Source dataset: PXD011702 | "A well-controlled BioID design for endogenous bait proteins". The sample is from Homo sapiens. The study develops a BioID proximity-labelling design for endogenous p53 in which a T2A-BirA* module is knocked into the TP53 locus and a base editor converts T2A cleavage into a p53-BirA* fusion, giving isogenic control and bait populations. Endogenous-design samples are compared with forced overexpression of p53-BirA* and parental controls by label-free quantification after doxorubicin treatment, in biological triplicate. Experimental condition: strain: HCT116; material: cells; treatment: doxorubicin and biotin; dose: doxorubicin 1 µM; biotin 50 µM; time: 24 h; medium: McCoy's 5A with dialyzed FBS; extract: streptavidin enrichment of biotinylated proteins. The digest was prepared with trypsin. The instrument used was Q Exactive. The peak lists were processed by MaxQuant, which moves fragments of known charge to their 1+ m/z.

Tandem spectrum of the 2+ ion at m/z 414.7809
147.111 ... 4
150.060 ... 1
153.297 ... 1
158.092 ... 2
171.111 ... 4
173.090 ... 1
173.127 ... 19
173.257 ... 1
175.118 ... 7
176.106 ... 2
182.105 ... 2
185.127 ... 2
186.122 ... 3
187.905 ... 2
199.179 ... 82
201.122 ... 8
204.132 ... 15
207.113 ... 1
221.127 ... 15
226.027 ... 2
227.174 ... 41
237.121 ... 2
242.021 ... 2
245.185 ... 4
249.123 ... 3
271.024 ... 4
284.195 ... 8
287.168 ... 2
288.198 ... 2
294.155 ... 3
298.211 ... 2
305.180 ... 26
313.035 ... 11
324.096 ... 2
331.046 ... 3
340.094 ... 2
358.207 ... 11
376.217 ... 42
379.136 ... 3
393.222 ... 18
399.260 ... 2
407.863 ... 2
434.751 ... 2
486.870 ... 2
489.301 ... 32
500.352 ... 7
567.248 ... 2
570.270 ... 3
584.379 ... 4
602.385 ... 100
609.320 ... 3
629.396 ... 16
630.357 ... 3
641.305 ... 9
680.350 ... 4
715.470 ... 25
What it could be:
  LLLIATGK (99%)
Error: -1.0 ppm
Intensity explained: 68%
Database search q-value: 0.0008
Protein: Anillin (ANLN, Q9NQW6)
Position in protein: 762-769
Species: Homo sapiens
Neutral mass: 827.547 Da
Residues whose order the peaks leave open: none
Annotated peaks: 147.111 y1, 173.090 int(AT), 185.127 int(IA), 186.122 y2-18, 199.179 a2, 204.132 y2, 227.174 b2, 287.168 y3-18, 298.211 int(LIA), 305.180 y3, 358.207 y4-18, 376.217 y4, 399.260 int(LIAT), 489.301 y5, 584.379 y6-18, 602.385 y6, 715.470 y7